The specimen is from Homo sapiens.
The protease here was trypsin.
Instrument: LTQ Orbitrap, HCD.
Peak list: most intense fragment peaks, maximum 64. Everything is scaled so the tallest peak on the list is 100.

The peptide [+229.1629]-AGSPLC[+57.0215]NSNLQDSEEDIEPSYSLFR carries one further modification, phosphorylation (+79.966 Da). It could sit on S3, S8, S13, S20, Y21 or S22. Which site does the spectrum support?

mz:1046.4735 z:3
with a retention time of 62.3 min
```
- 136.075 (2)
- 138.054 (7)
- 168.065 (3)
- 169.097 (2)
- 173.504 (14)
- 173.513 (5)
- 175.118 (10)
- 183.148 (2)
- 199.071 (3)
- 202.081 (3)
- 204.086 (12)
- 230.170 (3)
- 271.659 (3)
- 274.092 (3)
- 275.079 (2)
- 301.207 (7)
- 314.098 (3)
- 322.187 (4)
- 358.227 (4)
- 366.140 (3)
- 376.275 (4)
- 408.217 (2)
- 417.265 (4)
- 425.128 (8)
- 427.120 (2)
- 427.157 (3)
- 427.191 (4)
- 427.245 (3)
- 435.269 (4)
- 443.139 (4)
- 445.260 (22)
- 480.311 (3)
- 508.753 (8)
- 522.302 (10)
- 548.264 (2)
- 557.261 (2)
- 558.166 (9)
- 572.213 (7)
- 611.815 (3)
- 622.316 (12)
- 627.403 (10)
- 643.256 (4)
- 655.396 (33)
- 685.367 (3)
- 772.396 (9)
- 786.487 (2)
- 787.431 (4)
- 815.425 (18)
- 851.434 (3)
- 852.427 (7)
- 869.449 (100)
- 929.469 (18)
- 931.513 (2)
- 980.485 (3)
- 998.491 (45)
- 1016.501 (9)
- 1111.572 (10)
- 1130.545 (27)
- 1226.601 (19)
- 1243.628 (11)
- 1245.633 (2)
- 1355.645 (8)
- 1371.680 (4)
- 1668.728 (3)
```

The modification is assigned to S13: [+229.1629]-AGSPLC[+57.0215]NSNLQDS[+79.9663]EEDIEPSYSLFR. Localization to S13 is in line with b_8 at 1016.501, b_9 at 1130.545 and b_10 at 1243.628; localization to S8 is not. Evidence: y_6 at 772.396, y_7 at 869.449 and y_9 at 1111.572. Fits S13. Does not fit S20. There is a fit between y_6 at 772.396, y_7 at 869.449 and y_9 at 1111.572 and S13, and none between y_6 at 772.396, y_7 at 869.449 and y_9 at 1111.572 and Y21.

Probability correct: 0.99
Ion assignments: 136.075 -> imm Y, 175.118 -> y_1, 202.081 -> int. NS, 230.170 -> tag ion, 275.079 -> int. C[+57.0215]N, 301.207 -> b_1, 322.187 -> y_2, 358.227 -> b_2, 417.265 -> a_3, 427.245 -> b_3-18, 435.269 -> y_3, 445.260 -> b_3, 522.302 -> y_4, 627.403 -> a_5, 655.396 -> b_5, 685.367 -> y_5, 772.396 -> y_6, 787.431 -> a_6, 815.425 -> b_6, 851.434 -> y_7-18, 852.427 -> y_7-17, 869.449 -> y_7, 929.469 -> b_7, 980.485 -> y_8-18, 998.491 -> y_8, 1016.501 -> b_8, 1111.572 -> y_9, 1130.545 -> b_9, 1226.601 -> y_10, 1243.628 -> b_10, 1355.645 -> y_11, 1371.680 -> b_11, 1668.728 -> y_14-98